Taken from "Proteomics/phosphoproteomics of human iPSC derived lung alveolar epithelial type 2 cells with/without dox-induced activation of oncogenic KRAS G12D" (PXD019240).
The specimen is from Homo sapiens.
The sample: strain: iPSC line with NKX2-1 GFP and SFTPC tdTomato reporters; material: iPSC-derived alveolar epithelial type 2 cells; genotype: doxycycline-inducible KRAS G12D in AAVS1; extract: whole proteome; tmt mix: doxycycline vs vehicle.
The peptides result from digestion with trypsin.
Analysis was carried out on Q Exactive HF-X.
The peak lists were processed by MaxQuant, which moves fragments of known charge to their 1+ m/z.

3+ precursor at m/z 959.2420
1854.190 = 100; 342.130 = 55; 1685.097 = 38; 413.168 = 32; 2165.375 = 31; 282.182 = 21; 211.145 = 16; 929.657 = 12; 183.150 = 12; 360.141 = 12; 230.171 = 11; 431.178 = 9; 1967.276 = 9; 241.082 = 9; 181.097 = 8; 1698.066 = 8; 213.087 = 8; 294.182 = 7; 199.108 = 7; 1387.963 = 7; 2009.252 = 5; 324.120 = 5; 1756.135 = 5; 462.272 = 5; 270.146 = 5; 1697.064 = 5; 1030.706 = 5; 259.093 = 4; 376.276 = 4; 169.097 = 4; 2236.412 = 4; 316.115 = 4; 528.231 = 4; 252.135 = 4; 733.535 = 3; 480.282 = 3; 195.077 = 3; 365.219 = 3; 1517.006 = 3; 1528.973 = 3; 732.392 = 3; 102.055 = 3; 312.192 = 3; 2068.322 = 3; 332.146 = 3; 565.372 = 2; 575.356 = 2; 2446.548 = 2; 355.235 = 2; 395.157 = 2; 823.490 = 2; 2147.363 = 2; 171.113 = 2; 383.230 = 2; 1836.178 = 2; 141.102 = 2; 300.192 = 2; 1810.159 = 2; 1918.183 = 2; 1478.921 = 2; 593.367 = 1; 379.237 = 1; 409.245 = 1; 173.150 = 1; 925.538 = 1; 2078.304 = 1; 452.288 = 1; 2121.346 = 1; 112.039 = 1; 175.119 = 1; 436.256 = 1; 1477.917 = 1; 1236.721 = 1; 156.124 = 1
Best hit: [Acetyl]-SETAPLAPTIPAPAEK[TMT6plex]TPVK[TMT6plex]K[TMT6plex] - 0.99
PTMs: acetylation on the N-terminus, a TMT 6/10/11-plex tag on K16, a TMT 6/10/11-plex tag on K20 and a TMT 6/10/11-plex tag on K21; Chemical formula: C123[13C]12H226N27[15N]3O37; Precursor mass error: +0.1 ppm; Intensity explained: 49%; Backbone bonds with an ion: 12 of 20; From protein: Histone H1.3 (H1-3, P16402); Protein positions: 2-22; Organism: Homo sapiens; Observed mass: 2874.704 Da; Stretches of unproven order: S1-E2, L6-P11, P13-A14, P18-V19
Ions assigned:
102.055 → a(1)
230.171 → cleaved tag
241.082 → b(2)-H2O
252.135 → int(TAP-H2O)
259.093 → b(2)
270.146 → int(TAP)
282.182 → int(APL)
294.182 → int(PTI-H2O)
312.192 → int(PTI)
332.146 → a(3)
342.130 → b(3)-H2O
360.141 → b(3)
376.276 → y(1)
379.237 → int(PLAP)
383.230 → int(TAPL)
409.245 → int(PTIP)
413.168 → b(4)-H2O
431.178 → b(4)
480.282 → int(PLAPT)
528.231 → b(5)
593.367 → int(PLAPTI)
733.535 → y(2)
823.490 → int(PAPAEK[TMT6plex])
929.657 → y(4)
1030.706 → y(5)
1387.963 → y(6)
1517.006 → y(7)
1685.097 → y(9)
1756.135 → y(10)
2147.363 → y(14)-NH3